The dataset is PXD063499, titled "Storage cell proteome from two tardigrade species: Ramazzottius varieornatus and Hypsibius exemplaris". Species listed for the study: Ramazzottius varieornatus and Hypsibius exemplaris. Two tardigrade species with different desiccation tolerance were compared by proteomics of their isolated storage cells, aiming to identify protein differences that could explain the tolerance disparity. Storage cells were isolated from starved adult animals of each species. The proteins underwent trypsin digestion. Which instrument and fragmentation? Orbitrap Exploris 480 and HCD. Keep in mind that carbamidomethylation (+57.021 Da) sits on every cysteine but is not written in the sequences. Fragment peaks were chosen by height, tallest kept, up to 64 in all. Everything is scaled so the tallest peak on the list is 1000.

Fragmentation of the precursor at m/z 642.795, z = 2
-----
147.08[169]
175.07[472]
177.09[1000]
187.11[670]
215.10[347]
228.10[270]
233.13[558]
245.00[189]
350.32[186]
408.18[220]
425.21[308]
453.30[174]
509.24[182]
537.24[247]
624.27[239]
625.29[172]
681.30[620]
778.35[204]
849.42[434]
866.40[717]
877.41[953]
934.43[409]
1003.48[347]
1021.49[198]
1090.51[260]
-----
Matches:
1) DVANHSGPVGSSSA, probability 0.99
Molecular formula: C51H81N17O22; Explained intensity: 65%; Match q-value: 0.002; Precursor neutral mass: 1283.575 Da
Fragment assignments:
-----
147.08[169] internal SS-CO
175.07[472] internal SS
177.09[1000] y2
187.11[670] a2
215.10[347] b2
228.10[270] ?
233.13[558] ?
245.00[189] ?
350.32[186] ?
408.18[220] y5
425.21[308] ?
453.30[174] ?
509.24[182] a5
537.24[247] b5
624.27[239] b6
625.29[172] ?
681.30[620] b7
778.35[204] b8
849.42[434] a9
866.40[717] ?
877.41[953] b9
934.43[409] b10
1003.48[347] ?
1021.49[198] ?
1090.51[260] ?
-----